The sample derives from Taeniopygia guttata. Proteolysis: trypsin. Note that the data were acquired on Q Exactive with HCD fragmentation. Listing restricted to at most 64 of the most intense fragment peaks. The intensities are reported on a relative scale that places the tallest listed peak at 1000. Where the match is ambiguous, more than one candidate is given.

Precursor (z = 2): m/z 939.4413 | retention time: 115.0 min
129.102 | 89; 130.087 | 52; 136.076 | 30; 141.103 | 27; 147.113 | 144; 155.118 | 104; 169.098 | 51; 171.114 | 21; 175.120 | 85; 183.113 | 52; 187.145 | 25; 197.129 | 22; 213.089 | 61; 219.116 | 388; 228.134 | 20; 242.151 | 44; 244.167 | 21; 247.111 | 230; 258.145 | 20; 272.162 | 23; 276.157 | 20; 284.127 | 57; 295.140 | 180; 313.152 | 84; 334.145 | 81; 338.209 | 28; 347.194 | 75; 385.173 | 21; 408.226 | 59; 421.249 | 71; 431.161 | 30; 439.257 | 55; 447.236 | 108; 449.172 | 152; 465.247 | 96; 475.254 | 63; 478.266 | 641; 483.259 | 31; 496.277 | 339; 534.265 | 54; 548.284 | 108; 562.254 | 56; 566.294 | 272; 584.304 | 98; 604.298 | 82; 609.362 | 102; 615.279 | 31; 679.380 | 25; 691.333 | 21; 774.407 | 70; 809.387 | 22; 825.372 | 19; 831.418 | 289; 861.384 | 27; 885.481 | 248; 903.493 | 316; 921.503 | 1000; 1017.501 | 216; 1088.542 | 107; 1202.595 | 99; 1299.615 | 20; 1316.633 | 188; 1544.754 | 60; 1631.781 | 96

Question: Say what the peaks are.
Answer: 147.113: y1 +K | 276.157: y2 +E | 347.194: y3 +A | 475.254: y4 +Q | 604.298: y5 +E | 774.407: y7 +GL | 831.418: y8 +G | 1017.501: y9 +W | 1088.542: y10 +A | 1202.595: y11 +N | 1316.633: y12 +N | 1544.754: y14 +DI | 1631.781: y15 +S | 247.111: b2 +M[Oxidation]V | 334.145: b3 +S | 449.172: b4 +D | 562.254: b5 +I | 861.384: b8 +NNA | 129.102: y1-H2O | 130.087: y1-NH3 | 258.145: y2-H2O | 1299.615: y12-NH3 | 183.113: b2-CH4SO | 385.173: b4-CH4SO | 431.161: b4-H2O | 219.116: a2 | 534.265: a5 | 228.134: int(GGL)

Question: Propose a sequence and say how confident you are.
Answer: M[Oxidation]VSDINNAWGGLEQAEK
Match confidence: near certain, 99%

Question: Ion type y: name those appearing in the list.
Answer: y1, y2, y3, y4, y5, y7, y8, y9, y10, y11, y12, y14 and y15.

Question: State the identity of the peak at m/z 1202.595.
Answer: m/z 1202.595 is due to y11, that is, the last 11 residues (NAWGGLEQAEK), charge 1+.